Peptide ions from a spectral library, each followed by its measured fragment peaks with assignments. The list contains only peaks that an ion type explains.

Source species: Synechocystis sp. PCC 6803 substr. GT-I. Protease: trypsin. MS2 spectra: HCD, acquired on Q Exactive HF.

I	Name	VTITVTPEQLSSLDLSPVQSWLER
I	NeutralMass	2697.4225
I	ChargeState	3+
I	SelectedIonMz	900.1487
"m/e","Int.","Ion"
"1014.538","100","y8"
"1101.570","52","y9"
"1329.680","27","y11"
"1214.655","17","y10"
"818.416","16","y6"
"690.357","16","y5"
"397.245","16","b4-H2O"
"507.772","16","y8(2+)"
"201.124","15","b2"
"355.161","13","internal-PEQ"
"496.313","11","b5-H2O"
"415.256","11","b4"
"296.197","10","b3-H2O"
"514.324","8","b5"
"551.286","8","y9(2+)"
"597.361","8","b6-H2O"
"417.244","7","y3"
"1616.816","7","y14"
"468.245","7","internal-PEQL"
"1084.550","7","y9-NH3"
"917.482","6","y7"
"1442.769","6","y12"
"969.529","6","b9"
"615.373","6","b6"
"1530.801","6","y13 isotope"
"1529.797","5","y13"
"197.129","5","internal-PV"
"555.277","5","internal-PEQLS"
"325.187","5","internal-PVQ"
"603.329","5","y4"
"456.209","5","internal-TPEQ"
"284.160","5","internal-SPV"
"215.139","5","internal-TI"
"298.176","4","internal-VTP"
"304.162","4","y2"
"403.182","4","internal-SSLD"
"997.514","4","y8-NH3"
"227.103","4","internal-PE"
Estimated probability: 0.99

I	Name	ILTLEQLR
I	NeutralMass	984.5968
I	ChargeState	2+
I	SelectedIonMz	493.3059
"m/e","Int.","Ion"
"86.097","100","immonium L/I"
"759.436","57","y6"
"199.181","53","a2"
"227.176","20","b2"
"545.305","17","y4"
"658.389","15","y5"
"187.144","9","internal-LT-CO"
"427.759","8","y7-H2O(2+)"
"175.119","7","y1"
"416.262","7","y3"
"872.520","7","y7"
"215.139","6","internal-LT"
"484.301","4","p-H2O(2+)"
"328.223","4","b3"
"310.213","4","b3-H2O"
"854.510","3","y7-H2O"
"197.129","2","internal-LT-H2O"
"84.045","2","immonium E-H2O"
"288.203","2","y2"
"74.061","1","immonium T"
"741.424","1","y6-H2O"
"742.408","1","y6-NH3"
"329.698","1","y5(2+)"
"527.293","1","y4-H2O"
Estimated probability: 0.99

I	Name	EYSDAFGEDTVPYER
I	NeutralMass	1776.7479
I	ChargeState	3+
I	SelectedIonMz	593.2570
"m/e","Int.","Ion"
"564.278","100","y4"
"282.643","19","y4(2+)"
"175.119","10","y1"
"136.076","10","immonium Y"
"477.162","10","b4-H2O"
"548.199","9","b5-H2O"
"467.225","8","y3"
"265.118","8","a2"
"663.348","8","y5"
"547.251","8","y4-NH3"
"233.129","7","internal-PY-CO"
"764.395","7","y6"
"879.423","7","y7"
"187.071","6","internal-DA"
"274.103","5","internal-SDA"
"275.103","5","b2-H2O"
"261.123","5","internal-PY"
"201.124","4","internal-TV"
"403.145","4","internal-GEDT"
"334.140","4","internal-DAF"
"293.113","4","b2"
"203.066","4","internal-SD"
"695.267","3","b6-H2O"
"449.166","3","internal-FGED"
"304.161","3","y2"
Estimated probability: 0.99

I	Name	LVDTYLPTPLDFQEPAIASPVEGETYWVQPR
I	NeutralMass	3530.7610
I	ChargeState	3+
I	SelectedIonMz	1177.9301
"m/e","Int.","Ion"
"1460.718","100","y12"
"1547.751","52","y13"
"1618.788","48","y14"
"1135.554","42","y9"
"400.230","36","y3"
"272.172","33","y2"
"1264.596","26","y10"
"705.382","26","b6"
"685.378","26","y5"
"1899.963","25","y17"
"592.298","22","b5"
"730.341","22","internal-PLDFQE"
"949.489","20","y7"
"493.229","18","internal-DTYL"
"731.358","16","y12(2+) isotope"
"730.862","16","y12(2+)"
"499.298","15","y4"
"1632.818","15","b14"
"326.171","14","internal-PLD"
"848.442","14","y6"
"574.287","14","b5-H2O"
"687.372","12","b6-H2O"
"1078.529","11","y8"
"524.271","9","internal-PTPLD"
"1363.664","9","y11"
"282.181","9","internal-PAI"
"903.483","8","b8"
"380.145","8","internal-DTY"
"564.304","8","a5"
"440.250","7","internal-PAIAS"
"1731.875","7","y15"
"601.299","7","internal-PLDFQ"
"353.218","6","internal-PAIA"
"362.135","6","internal-DTY-H2O"
"378.203","6","internal-TYL"
"774.377","6","y13(2+)"
"429.235","6","b4"
"677.388","6","a6"
"411.224","6","b4-H2O"
"1414.202","5","y25(2+)"
"328.187","5","b3"
Estimated probability: 0.99

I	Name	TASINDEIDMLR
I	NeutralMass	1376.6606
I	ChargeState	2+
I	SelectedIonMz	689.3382
"m/e","Int.","Ion"
"1005.467","100","y8"
"145.097","50","a2"
"173.092","49","b2"
"175.119","48","y1"
"1205.585","41","y10"
"242.113","35","b3-H2O"
"260.124","32","b3"
"891.424","32","y7"
"776.398","27","y6"
"647.355","25","y5"
"534.271","21","y4"
"1118.554","20","y9"
"419.243","17","y3"
"988.442","12","y8-NH3"
"355.197","10","b4-H2O"
Estimated probability: 0.99

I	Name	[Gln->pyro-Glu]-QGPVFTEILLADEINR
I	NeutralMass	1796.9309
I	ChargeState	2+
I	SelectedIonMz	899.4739
"m/e","Int.","Ion"
"337.187","100","a4"
"1286.695","70","y11"
"717.353","70","y6"
"365.182","69","b4"
"830.437","67","y7"
"943.521","65","y8"
"512.251","46","b5"
"1056.605","38","y9"
"646.315","37","y5"
"724.331","34","b7-H2O"
"531.289","30","y4"
"1185.648","30","y10"
"595.287","30","b6-H2O"
"266.114","26","b3"
"855.425","21","b8"
"1433.766","20","y12"
"613.299","17","b6"
"742.341","16","b7"
"289.162","15","y2"
"484.256","14","a5"
"169.134","13","internal-PV-CO"
"402.246","10","y3"
"175.119","10","y1"
"968.513","7","b9"
"837.417","7","b8-H2O"
"378.166","7","internal-FTE"
"249.123","7","internal-FT"
"360.156","6","internal-FTE-H2O"
"491.250","4","internal-FTEI"
"1415.749","4","y12-H2O"
"272.136","3","y2-NH3"
"1168.632","2","y10-NH3"
"1268.678","2","y11-H2O"
"344.181","2","internal-TEI"
"231.112","2","internal-FT-H2O"
"197.129","2","internal-PV"
"813.416","2","y7-NH3"
"574.284","2","internal-PVFTE"
"700.328","2","y6-NH3"
"926.499","1","y8-NH3"
"806.440","1","y14-H2O(2+)"
"827.430","1","a8"
"238.119","1","a3"
"457.266","1","internal-TEIL"
"463.256","1","y8-H2O(2+)"
Estimated probability: 0.99